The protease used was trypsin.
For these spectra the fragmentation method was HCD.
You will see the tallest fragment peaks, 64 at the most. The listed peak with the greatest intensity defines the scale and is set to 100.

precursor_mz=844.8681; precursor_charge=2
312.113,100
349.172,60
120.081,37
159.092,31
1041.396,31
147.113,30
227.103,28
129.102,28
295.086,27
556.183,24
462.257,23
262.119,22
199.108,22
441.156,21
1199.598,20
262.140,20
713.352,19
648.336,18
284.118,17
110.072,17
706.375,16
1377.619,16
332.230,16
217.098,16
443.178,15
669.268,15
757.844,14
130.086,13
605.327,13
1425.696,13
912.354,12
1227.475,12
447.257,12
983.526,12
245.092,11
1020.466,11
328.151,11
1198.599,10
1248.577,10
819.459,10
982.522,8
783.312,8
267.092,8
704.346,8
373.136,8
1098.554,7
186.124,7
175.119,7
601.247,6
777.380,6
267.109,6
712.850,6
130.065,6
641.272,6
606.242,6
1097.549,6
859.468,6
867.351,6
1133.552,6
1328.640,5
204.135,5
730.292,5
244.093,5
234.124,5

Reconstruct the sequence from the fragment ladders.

With m/z 844.8681 and charge 2+, the precursor has a neutral mass of 1687.722 Da.

y ladder from the C-terminus, baseline water + proton = 19.018:
y1 147.113: +128.095 = K
y2 262.140: +115.027 = D
y3 349.172: +87.032 = S
y4 462.257: +113.085 = L/I
y5 648.336: +186.079 = W
y6 777.380: +129.044 = E
y8 1020.466: +243.086 = a gap consistent with D + Q, or E + N, or G + W
y9 1133.552: +113.086 = L/I
y10 1248.577: +115.025 = D
y11 1377.619: +129.042 = E
End of the y ladder to MH+: 311.11 = residues not identified by this step

b ladder from the N-terminus, baseline proton = 1.007:
b? 312.113: +311.106 = residues not identified by this step
b? 441.156: +129.043 = E
b? 556.183: +115.027 = D
b? 669.268: +113.085 = L/I
b? 783.312: +114.044 = N
b? 912.354: +129.042 = E
b? 1041.396: +129.042 = E
b? 1227.475: +186.079 = W

Result: <gap 311.106>EDLNEEWLSDK, incomplete where a mass is shown. L is written for L/I.

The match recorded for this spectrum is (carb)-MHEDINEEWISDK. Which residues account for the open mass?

311.106: (carb)-MH, 311.105 by calculation
Calculated mass 1687.715 Da; observed 1687.722 Da.

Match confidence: 99%
Marked peaks:
m/z 110.072: imm H
m/z 129.102: y1-H2O
m/z 130.086: y1-NH3
m/z 147.113: y1
m/z 159.092: imm W
m/z 244.093: int. NE
m/z 262.140: y2
m/z 267.109: int. HE
m/z 284.118: a2
m/z 312.113: b2
m/z 349.172: y3
m/z 373.136: int. NEE
m/z 441.156: b3
m/z 462.257: y4
m/z 556.183: b4
m/z 641.272: a5
m/z 648.336: y5
m/z 669.268: b5
m/z 757.844: y12++
m/z 777.380: y6
m/z 783.312: b6
m/z 912.354: b7
m/z 1020.466: y8
m/z 1041.396: b8
m/z 1133.552: y9
m/z 1227.475: b9
m/z 1248.577: y10
m/z 1377.619: y11